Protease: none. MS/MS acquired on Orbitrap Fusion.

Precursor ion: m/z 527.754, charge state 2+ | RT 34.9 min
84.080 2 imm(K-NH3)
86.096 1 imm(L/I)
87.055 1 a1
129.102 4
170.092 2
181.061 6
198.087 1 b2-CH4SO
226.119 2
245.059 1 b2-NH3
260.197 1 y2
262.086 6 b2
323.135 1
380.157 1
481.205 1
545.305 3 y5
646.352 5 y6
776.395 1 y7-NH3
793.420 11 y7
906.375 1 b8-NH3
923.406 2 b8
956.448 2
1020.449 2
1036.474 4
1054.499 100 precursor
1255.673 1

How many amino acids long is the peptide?
Peptide length = 9 residues.

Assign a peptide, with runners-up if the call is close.
NM(ox)FTGNNKI
Posterior probability: 85%
Next best: NM(ox)FTREQL (15%)